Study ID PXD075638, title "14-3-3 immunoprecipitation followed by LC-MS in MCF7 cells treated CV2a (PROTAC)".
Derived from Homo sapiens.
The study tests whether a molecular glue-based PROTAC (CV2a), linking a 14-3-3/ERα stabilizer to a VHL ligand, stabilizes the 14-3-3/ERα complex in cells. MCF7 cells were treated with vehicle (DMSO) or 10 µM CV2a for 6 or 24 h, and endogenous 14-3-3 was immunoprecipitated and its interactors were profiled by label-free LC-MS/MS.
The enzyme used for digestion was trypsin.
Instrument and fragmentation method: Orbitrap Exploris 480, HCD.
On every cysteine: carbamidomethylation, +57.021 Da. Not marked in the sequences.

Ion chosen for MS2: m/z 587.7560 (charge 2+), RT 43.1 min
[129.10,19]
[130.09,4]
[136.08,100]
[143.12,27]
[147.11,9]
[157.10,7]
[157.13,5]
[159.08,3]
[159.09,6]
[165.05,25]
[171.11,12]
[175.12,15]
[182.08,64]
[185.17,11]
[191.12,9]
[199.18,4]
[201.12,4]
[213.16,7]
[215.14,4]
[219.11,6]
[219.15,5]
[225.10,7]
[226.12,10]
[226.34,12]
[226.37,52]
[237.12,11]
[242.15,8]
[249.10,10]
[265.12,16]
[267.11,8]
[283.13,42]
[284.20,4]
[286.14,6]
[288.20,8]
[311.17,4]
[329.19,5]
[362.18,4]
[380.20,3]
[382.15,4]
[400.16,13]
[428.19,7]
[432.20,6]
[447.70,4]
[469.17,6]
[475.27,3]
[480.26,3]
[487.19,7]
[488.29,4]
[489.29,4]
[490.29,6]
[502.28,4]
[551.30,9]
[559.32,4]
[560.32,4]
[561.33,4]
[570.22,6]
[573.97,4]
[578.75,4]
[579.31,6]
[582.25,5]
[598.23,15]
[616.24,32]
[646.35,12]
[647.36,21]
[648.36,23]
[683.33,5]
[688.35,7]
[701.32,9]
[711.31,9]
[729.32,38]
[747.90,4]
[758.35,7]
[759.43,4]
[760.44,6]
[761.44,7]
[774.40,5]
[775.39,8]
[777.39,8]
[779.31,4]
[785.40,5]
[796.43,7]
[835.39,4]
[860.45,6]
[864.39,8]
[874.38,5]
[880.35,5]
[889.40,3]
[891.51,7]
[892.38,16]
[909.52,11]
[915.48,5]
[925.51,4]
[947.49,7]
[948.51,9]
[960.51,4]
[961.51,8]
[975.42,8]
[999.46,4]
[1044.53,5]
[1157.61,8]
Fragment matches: 136.08 = immonium Y, 182.08 = y1, 283.13 = y2, 729.32 = b6, 616.24 = b5, 265.12 = y2-H2O, 892.38 = b7, 598.23 = b5-H2O, 400.16 = b3, 711.31 = b6-H2O, 701.32 = a6, 864.39 = a7, 975.42 = b8-H2O, 487.19 = b4, 428.19 = y3-H2O, 469.17 = internal-DHSE, 874.38 = b7-H2O, 447.70 = y7-H2O++, 578.75 = precursor-H2O++, 382.15 = b3-H2O
Call: FDHSEIYTY (confident)
Molecular formula: C55H71N11O18
Monoisotopic mass: 1173.4979 Da
Mass error: -0.3 ppm
Intensity explained: 39%
Protein match: Unconventional myosin-Ib (MYO1B, O43795)
Residues: 39-47
Measured neutral mass: 1173.497 Da